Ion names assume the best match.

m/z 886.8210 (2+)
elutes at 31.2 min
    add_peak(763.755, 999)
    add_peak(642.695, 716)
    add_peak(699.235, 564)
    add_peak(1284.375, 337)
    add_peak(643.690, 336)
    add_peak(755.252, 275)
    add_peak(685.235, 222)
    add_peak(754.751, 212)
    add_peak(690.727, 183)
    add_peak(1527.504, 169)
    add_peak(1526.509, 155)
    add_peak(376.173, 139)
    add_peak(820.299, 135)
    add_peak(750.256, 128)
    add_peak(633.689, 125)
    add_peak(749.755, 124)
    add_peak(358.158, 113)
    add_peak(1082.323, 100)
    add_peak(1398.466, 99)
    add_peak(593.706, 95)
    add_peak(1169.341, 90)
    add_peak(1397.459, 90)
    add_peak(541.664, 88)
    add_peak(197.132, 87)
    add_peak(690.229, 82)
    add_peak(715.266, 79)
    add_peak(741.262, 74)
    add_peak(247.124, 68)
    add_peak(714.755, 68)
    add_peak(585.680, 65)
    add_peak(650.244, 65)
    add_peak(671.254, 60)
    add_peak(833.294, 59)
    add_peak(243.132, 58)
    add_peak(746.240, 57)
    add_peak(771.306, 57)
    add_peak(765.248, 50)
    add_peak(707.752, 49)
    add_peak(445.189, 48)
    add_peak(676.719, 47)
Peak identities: 247.124 (y2+), 376.173 (y3+), 671.254 (b6+), 1082.323 (b9+), 541.664 (b9++), 1169.341 (b10+), 1284.375 (b11+), 642.695 (b11++), 1397.459 (b12+), 699.235 (b12++), 1526.509 (b13+), 763.755 (b13++), 820.299 (b14++), 358.158 (y3-H2O+), 593.706 (b11-H3PO4++), 633.689 (b11-H2O++), 650.244 (b12-H3PO4++), 690.229 (b12-H2O++), 690.727 (b12-NH3++), 754.751 (b13-H2O++), 755.252 (b13-NH3++), 771.306 (b14-H3PO4++), 243.132 (internal-LE), 445.189 (internal-SDLE), 1398.466 (b12+ isotope), 1527.504 (b13+ isotope)
Sequences that fit: {"NSATC(cam)HS(ph)EDSDLEID": 0.90}
PTMs: carbamidomethylation on C5 and phosphorylation on S7 | Formula: C65H102N19O35PS | Theoretical neutral mass: 1771.6244 Da | Precursor mass error: +1.7 ppm | Bonds covered: 7 of 14 | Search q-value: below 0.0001 | Taxon: Homo sapiens | Residues whose order the peaks leave open: N1-H6, S7-D9

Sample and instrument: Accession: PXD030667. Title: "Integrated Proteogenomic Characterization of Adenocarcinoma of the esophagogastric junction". The biological source of the sample is Homo sapiens. Enzymatic digestion was performed using trypsin. Analysis was carried out on autoflex.